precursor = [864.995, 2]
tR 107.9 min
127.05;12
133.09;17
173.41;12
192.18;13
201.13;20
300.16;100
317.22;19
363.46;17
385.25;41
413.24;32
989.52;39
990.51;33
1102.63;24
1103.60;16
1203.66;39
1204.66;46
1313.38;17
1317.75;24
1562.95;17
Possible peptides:
* LADILTLTEDDLVAVK | highly likely, 90%
PTMs: none
Calculated monoisotopic mass: 1727.9557 Da
Explained intensity: 59%
Bonds covered: 5 of 15
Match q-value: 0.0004
Precursor neutral mass: 1727.975 Da
Residues whose order the peaks leave open: L1-D3, T6-L7, T8-V13, A14-K16
Peak labels:
127.05;12 = unassigned
133.09;17 = unassigned
173.41;12 = unassigned
192.18;13 = unassigned
201.13;20 = unassigned
300.16;100 = b(3)
317.22;19 = y(3)
363.46;17 = unassigned
385.25;41 = a(4)
413.24;32 = b(4)
989.52;39 = y(9)
990.51;33 = unassigned
1102.63;24 = unassigned
1103.60;16 = unassigned
1203.66;39 = y(11)
1204.66;46 = y(11) M+1
1313.38;17 = unassigned
1317.75;24 = unassigned
1562.95;17 = unassigned

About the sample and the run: Proteolysis was carried out with trypsin. Run on Orbitrap Fusion, fragmented with HCD.